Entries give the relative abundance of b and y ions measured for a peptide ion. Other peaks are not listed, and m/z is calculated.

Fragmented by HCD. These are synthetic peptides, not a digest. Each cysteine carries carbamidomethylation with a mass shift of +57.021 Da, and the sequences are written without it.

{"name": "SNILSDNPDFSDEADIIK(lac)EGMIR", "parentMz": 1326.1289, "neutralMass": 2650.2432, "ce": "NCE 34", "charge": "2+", "mzs": [175.119, 202.082, 288.203, 315.166, 428.250, 476.265, 605.308, 630.309, 805.424, 918.508, 1031.592, 1146.619, 1217.656, 1346.698, 1461.725, 1548.757, 1695.826, 1810.853, 1907.906], "intensities": [44, 100, 5, 69, 13, 41, 23, 4, 44, 25, 31, 20, 18, 24, 18, 33, 18, 7, 28], "ion": ["y1+", "b2+", "y2+", "b3+", "b4+", "y4+", "y5+", "b6+", "y6+", "y7+", "y8+", "y9+", "y10+", "y11+", "y12+", "y13+", "y14+", "y15+", "y16+"]}

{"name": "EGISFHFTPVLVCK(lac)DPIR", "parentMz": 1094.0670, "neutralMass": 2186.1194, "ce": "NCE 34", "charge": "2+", "mzs": [175.119, 187.071, 385.256, 387.187, 671.315, 818.383, 919.431], "intensities": [31, 4, 100, 4, 25, 15, 13], "ion": ["y1+", "b2+", "y3+", "b4+", "b6+", "b7+", "b8+"]}

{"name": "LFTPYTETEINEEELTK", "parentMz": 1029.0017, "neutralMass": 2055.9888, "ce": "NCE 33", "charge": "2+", "mzs": [147.113, 261.160, 361.245, 490.287, 862.415, 975.499, 1205.590, 1435.680, 1696.759], "intensities": [91, 100, 26, 36, 41, 45, 37, 39, 42], "ion": ["y1+", "b2+", "y3+", "y4+", "y7+", "y8+", "y10+", "y12+", "b14+"]}

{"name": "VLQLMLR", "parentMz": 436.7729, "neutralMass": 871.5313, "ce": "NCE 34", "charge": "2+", "mzs": [175.119, 213.160, 288.203, 341.218, 419.243, 454.302, 532.328, 585.343, 660.386, 773.470], "intensities": [39, 12, 12, 3, 23, 1, 55, 3, 100, 29], "ion": ["y1+", "b2+", "y2+", "b3+", "y3+", "b4+", "y4+", "b5+", "y5+", "y6+"]}

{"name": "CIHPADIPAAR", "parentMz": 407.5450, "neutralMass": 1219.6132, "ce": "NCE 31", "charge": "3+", "mzs": [175.119, 207.627, 246.156, 254.620, 264.169, 274.122, 290.139, 317.193, 347.652, 357.201, 405.727, 411.181, 414.246, 474.257, 527.330, 530.799, 579.271, 642.357, 694.298, 713.394, 807.382, 810.447], "intensities": [22, 50, 19, 1, 1, 2, 3, 30, 13, 2, 1, 39, 100, 2, 5, 1, 4, 11, 49, 2, 8, 1], "ion": ["y1+", "y4++", "y2+", "b4++", "y5++", "b2+", "b5++", "y3+", "b6++", "y7++", "y8++", "b3+", "y4+", "y9++", "y5+", "y10++", "b5+", "y6+", "b6+", "y7+", "b7+", "y8+"]}

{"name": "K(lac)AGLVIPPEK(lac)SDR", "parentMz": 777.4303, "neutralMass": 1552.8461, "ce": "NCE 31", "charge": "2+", "mzs": [175.119, 272.160, 329.182, 442.266, 450.725, 541.334, 654.419, 706.337, 803.389, 900.442, 1013.526, 1112.595, 1282.700, 1353.737], "intensities": [25, 20, 40, 28, 3, 16, 9, 7, 10, 100, 22, 25, 11, 1], "ion": ["y1+", "b2+", "b3+", "b4+", "y7++", "b5+", "b6+", "y5+", "y6+", "y7+", "y8+", "y9+", "y11+", "y12+"]}